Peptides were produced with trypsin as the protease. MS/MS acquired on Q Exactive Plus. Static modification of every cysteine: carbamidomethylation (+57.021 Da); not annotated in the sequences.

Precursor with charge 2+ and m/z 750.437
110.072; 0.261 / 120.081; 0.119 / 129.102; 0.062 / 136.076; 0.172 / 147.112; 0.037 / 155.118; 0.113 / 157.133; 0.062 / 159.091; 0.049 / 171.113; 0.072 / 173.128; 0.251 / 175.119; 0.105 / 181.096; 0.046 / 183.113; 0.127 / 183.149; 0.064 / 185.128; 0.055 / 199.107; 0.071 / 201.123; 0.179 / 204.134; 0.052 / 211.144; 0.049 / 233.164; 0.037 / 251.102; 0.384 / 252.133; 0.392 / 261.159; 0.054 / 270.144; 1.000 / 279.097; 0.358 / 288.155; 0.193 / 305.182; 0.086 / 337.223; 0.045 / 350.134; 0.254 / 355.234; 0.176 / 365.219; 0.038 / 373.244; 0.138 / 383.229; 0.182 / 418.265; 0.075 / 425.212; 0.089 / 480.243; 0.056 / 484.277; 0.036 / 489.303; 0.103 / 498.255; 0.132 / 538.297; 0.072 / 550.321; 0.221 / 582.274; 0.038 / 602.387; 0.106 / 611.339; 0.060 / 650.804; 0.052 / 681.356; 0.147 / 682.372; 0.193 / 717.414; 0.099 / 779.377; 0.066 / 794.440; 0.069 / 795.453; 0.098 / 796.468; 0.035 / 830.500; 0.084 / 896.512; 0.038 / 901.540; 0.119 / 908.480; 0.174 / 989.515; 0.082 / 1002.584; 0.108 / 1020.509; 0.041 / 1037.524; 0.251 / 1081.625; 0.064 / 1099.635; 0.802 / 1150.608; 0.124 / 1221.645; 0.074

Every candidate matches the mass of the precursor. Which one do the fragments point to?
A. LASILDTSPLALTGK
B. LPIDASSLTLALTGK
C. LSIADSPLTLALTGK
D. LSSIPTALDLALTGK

Answer: D (LSSIPTALDLALTGK). Ion types: b and y; matched: 7 for A, 7 for B, 7 for C and 14 for D.

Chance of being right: 0.99
Fragment assignments: y1-H2O (129.10), y1 (147.11), internal AL-CO (157.13), internal PT-CO (171.11), a2 (173.13), internal PT-H2O (181.10), b2-H2O (183.11), internal IP-CO (183.15), internal AL (185.13), internal PT (199.11), b2 (201.12), y2 (204.13), internal IP (211.14), b3-H2O (270.14), b3 (288.16), y3 (305.18), b4-H2O (383.23), y4 (418.27), y5 (489.30), internal PTALD (498.26), y11++ (550.32), y6 (602.39), internal PTALDL (611.34), y7 (717.41), y8 (830.50), y9 (901.54), y10 (1002.58), y11-H2O (1081.63), y11 (1099.64)